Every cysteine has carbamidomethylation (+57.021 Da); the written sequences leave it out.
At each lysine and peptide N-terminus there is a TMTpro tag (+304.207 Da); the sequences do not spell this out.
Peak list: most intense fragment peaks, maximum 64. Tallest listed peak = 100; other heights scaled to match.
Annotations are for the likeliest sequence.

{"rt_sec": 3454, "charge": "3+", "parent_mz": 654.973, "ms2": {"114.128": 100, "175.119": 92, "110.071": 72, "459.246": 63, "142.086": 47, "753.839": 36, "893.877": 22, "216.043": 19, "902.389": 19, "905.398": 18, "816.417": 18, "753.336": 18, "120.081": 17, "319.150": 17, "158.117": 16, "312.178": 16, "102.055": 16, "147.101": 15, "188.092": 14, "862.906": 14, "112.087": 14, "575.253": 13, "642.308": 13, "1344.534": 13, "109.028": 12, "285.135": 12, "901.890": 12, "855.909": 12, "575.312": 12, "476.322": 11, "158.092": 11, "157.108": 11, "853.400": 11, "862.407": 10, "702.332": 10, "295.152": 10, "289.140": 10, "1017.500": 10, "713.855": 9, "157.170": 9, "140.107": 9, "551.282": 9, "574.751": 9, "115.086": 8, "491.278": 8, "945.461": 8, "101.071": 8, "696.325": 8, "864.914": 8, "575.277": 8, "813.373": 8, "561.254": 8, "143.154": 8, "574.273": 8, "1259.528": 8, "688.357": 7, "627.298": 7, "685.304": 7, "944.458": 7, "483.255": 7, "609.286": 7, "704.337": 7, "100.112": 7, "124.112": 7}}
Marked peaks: y1+ at 175.119, immonium H at 110.071, y3+ at 459.246, immonium Y(ph) at 216.043, immonium F at 120.081, y2+ at 312.178, immonium E at 102.055, immonium R-NH3 at 112.087, y1-NH3+ at 158.092, y1-H2O+ at 157.108, y5+ at 702.332, y2-NH3+ at 295.152, b6++ at 574.751, y7+ M+1 at 945.461, immonium Q at 101.071, y4+ at 574.273, b3-NH3+ at 688.357, y5-NH3+ at 685.304, y7+ at 944.458
Call: ERDY(+79.97)AEIQDFHR, 0.99
Molecular formula: C76[13C]7H125N22[15N]2O29P
Explained intensity: 38%
Cleavages seen: 7 of 11
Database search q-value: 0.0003
Protein: Partitioning defective 3 homolog (PARD3, Q8TEW0)
Location: 1077-1088
Species: Homo sapiens
Neutral mass: 1961.897 Da
Order not shown by the fragments: E1-A5

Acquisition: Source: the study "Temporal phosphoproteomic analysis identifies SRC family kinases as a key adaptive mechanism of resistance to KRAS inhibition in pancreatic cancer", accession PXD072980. Sample: Homo sapiens. Experimental condition: strain: SW1990; material: pancreatic cancer cells. Proteins were subjected to digestion with trypsin. The instrument in this experiment was Orbitrap Exploris 480; ions were fragmented by HCD.